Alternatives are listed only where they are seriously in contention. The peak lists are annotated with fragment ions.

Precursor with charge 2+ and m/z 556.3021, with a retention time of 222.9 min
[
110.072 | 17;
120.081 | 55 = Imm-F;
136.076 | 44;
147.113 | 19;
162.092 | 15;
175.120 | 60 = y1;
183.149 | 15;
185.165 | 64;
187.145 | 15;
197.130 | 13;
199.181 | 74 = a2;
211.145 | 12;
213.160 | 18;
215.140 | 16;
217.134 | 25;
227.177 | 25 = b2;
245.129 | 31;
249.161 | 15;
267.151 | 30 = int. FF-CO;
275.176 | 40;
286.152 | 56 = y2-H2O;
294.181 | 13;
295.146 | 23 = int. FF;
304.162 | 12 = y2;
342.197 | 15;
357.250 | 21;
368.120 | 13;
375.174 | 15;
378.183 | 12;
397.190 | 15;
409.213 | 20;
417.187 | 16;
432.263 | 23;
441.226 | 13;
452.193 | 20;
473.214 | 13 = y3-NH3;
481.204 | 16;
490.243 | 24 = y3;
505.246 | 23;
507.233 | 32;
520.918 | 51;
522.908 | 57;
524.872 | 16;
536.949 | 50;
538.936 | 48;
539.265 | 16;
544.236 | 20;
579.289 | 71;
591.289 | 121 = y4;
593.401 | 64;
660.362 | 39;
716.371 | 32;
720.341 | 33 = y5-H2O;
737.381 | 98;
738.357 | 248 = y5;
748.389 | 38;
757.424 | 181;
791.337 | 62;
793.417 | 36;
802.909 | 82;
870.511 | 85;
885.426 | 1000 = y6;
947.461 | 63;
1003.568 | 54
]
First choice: LIFFTWER
Probability correct: 99%
Formula: C56H78N12O12 | Error: +3.1 ppm | Explained intensity: 50% | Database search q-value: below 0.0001 | Taxon: Toxoplasma gondii | Neutral mass: 1110.590 Da

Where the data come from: Species listed for the study: Homo sapiens and Toxoplasma gondii RH. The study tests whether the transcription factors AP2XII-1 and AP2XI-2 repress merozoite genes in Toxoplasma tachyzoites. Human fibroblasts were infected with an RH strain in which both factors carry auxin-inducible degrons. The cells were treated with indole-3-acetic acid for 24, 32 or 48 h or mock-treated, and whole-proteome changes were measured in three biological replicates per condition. Recorded for this sample: strain: RH AP2XII-1 mAID / AP2XI-2 mAID; material: infected human foreskin fibroblast cells; genotype: AP2XII-1 and AP2XI-2 conditional double knockdown (auxin-inducible degron); treatment: indole-3-acetic acid (AP2 depletion); time: 48 h; medium: DMEM with 10% fetal bovine serum. Protease for the digest: trypsin. Tandem mass spectra were obtained on Q Exactive HF.